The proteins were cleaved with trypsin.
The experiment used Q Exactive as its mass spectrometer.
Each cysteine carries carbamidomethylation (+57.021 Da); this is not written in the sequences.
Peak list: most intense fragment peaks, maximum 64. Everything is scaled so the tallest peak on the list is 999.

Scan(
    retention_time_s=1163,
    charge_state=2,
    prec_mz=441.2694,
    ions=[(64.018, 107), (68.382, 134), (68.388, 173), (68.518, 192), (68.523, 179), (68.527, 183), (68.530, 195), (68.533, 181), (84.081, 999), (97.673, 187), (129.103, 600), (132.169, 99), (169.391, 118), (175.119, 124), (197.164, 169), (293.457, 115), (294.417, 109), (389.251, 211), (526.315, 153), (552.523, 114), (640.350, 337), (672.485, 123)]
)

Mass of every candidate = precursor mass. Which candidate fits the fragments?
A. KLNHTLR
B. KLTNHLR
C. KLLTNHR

Option A, KLNHTLR. Matching the b and y ions to the spectrum gives 4 for A, 2 for B and 2 for C.

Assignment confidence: firm, 98%
Annotation: 84.081 is imm K-NH3; 175.119 is y1; 389.251 is y3; 526.315 is y4; 640.350 is y5